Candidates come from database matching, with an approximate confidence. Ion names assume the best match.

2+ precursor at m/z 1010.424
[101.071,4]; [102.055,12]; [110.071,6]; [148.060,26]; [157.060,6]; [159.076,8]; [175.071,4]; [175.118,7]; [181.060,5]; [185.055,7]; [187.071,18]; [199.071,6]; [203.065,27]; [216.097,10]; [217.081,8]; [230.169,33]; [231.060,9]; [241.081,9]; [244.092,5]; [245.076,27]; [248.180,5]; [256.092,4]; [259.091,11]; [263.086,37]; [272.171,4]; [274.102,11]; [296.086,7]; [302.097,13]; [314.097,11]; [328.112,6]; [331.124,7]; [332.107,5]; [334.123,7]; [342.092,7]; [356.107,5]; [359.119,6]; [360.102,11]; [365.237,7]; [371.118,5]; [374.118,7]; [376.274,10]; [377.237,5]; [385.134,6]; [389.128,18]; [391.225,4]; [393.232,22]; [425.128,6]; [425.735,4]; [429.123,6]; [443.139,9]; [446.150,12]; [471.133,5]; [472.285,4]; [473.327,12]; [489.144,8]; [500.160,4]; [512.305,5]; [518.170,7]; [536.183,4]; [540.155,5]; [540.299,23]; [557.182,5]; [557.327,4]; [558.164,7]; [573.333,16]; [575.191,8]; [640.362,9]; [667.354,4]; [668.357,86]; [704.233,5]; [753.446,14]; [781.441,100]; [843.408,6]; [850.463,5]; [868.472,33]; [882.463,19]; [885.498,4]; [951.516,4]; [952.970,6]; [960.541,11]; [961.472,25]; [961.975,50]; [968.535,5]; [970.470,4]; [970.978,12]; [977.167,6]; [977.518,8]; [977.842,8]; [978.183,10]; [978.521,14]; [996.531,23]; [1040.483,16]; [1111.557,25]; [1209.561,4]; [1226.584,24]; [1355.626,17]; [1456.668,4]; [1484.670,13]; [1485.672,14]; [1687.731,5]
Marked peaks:
781.44,b4
668.36,b3
263.09,y2
230.17,whole tag
868.47,b5
203.07,internal-SD
245.08,y2-18
148.06,y1
1111.56,b7
1226.58,b8
540.30,b2
996.53,b6
393.23,b1
389.13,internal-SDAD
187.07,internal-DA
1355.63,b9
1485.67,b10 13C
978.52,b6-18
753.45,a4
302.10,internal-DAD
1484.67,b10
102.06,imm. E
446.15,internal-SQDD
360.10,internal-DDE
259.09,internal-EE
314.10,internal-ESD-18
274.10,internal-SDA
216.10,internal-SQ
241.08,internal-EE-18
640.36,a3
231.06,internal-DD
159.08,internal-DA-28
217.08,internal-ES
489.14,internal-DDEE
185.06,internal-SD-18
334.12,y3
365.24,a1
374.12,internal-DEE
331.12,internal-SQD
518.17,y5-18
342.09,internal-DDE-18
199.07,internal-ES-18
359.12,internal-QDD
850.46,b5-18
356.11,internal-DEE-18
332.11,internal-ESD
512.31,a2
244.09,internal-QD
968.54,a6
175.07,internal-SD-28
1456.67,a10
101.07,imm. Q
1209.56,b8-17
536.18,y5
256.09,internal-SDA-18
Call: (+229.16)-YFQISQDDEESDADE
Reliability: 90%
Competing matches: none close
Modified residues: a TMT 6/10/11-plex tag on the N-terminus
Formula: C82[13C]4H123N18[15N]O37
Theoretical neutral mass: 2018.8432 Da
Share of listed intensity explained: 69%
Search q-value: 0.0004
Source protein: Large ribosomal subunit protein eL22 (rpl22l1, Q0VFW0)
Position in protein: 112-126
Order taken from the database: S11-D12

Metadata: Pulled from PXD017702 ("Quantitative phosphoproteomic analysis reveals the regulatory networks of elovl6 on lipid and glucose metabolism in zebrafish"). Sample organism: Danio rerio. Conditions of this sample: material: liver; extract: IMAC phosphopeptide enrichment; tmt mix: wild type and elovl6 knockout livers. Digestion: trypsin. Instrument: Q Exactive Plus (fragmentation by HCD).